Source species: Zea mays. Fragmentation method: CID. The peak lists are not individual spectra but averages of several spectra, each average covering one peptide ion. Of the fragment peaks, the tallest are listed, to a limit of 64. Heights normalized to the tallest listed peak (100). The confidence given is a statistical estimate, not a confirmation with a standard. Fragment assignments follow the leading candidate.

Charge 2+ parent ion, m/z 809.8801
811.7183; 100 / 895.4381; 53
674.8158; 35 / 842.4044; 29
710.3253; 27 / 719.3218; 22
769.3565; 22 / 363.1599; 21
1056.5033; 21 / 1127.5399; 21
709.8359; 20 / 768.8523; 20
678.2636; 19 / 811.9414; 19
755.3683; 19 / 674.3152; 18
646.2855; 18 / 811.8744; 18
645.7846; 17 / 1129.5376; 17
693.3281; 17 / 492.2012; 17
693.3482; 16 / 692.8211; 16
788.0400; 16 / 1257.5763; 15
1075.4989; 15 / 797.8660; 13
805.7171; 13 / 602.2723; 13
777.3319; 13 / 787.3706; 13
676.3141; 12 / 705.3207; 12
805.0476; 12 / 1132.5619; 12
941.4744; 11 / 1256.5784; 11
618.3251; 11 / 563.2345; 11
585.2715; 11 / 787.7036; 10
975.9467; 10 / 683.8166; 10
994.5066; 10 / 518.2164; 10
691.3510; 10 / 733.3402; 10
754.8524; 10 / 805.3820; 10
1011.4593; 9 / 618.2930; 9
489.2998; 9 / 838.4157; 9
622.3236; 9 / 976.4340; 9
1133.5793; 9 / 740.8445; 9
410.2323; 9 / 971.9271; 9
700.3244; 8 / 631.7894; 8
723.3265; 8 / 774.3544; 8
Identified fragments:
y5 585.27
y7 +GL 755.37
y8 +S 842.40
y9 +V 941.47
y10 +D 1056.50
y11 +A 1127.54
y12 +E 1256.58
y13²⁺ +Q 692.82
y14²⁺ +Y 774.35
b3 +AYQ 363.16
b4 +E 492.20
b5 +A 563.23
b6 +D 678.26
b7 +V 777.33
y13-H2O²⁺ 683.82
y13²⁺ 13C 693.33
y12 13C 1257.58
ID: AYQEADVSGLHNLAM
Chance of being right: 0.99
Close rivals: nothing close
Molecular formula: C69H107N19O24S | Bond coverage: 9 of 14 | Order taken from the database: G9-L10, H11-M15